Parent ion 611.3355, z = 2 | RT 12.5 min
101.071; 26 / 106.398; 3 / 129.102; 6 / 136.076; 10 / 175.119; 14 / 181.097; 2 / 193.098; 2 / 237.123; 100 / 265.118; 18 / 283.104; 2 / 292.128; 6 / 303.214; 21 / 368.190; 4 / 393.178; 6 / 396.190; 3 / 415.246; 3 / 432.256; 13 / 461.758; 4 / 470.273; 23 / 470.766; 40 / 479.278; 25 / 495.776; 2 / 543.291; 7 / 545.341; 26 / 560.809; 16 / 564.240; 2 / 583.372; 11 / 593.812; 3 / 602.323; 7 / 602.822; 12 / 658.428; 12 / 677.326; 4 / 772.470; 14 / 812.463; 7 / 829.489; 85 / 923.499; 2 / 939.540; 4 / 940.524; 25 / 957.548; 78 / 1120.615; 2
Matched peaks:
y1	175.119
y2	303.214
y3	432.256
y4	545.341
y5	658.428
y6	772.470
y7	829.489
y7++	415.246
y8	957.548
y8++	479.278
y9	1120.615
y9++	560.809
b2	265.118
b3	393.178
b5	564.240
b6	677.326
y7-NH3	812.463
y8-H2O	939.540
y8-NH3	940.524
y8-H2O++	470.273
y8-NH3++	470.766
a2	237.123
parent-H2O++	602.323
parent-NH3++	602.822
internal-YQ	292.128
Imm-Q	101.071
Imm-Y	136.076
Best hit: TYQGNIIEKR
Confidence: 99%
Modifications: none | Elemental formula: C53H88N16O17 | Calculated monoisotopic mass: 1220.6513 Da | Precursor error: +4.2 ppm | Matched intensity: 92% | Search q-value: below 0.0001 | Observed mass: 1220.656 Da

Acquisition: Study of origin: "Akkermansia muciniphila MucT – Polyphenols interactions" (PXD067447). Species: Akkermansia muciniphila ATCC BAA-835. Digestion enzyme: trypsin. Mass spectrometer: Orbitrap Exploris 480. Fragmentation method: HCD.